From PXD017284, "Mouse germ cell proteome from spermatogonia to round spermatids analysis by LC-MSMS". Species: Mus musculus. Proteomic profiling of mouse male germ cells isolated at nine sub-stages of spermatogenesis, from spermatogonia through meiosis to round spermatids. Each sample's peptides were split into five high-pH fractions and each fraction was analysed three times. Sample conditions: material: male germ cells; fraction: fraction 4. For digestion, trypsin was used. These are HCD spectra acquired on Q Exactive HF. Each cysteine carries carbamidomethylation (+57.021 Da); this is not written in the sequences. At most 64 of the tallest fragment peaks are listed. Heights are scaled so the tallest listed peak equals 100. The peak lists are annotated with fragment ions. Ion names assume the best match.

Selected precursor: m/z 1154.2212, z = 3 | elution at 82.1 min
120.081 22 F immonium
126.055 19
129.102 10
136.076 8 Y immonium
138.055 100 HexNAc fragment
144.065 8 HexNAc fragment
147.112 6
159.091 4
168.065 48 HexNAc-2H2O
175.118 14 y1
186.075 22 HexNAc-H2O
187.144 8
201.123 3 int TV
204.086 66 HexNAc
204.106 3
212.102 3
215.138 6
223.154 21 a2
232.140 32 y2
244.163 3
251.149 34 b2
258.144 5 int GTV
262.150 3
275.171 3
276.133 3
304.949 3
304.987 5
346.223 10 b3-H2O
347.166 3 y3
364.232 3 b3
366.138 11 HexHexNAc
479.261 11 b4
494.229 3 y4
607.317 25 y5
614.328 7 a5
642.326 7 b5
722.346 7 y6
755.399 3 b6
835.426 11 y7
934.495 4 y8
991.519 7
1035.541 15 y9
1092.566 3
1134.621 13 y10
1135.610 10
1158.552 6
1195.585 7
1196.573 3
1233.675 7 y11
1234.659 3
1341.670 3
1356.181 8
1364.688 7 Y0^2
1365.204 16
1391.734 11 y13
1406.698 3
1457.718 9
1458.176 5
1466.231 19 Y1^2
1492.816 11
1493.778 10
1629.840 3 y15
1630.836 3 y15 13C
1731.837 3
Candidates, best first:
1) HLLDYIN[+730.2644]ETHTGTVVTVLDLFDGR selected as M+2, 0.90
Modifications: an N-glycan of composition HexNAc2Hex2 on N7 | Theoretical neutral mass: 3457.6512 Da | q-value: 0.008 | Protein: Lysosomal thioesterase PPT2 (Ppt2, O35448) | Location: 54-77 | Protein's organism: Mus musculus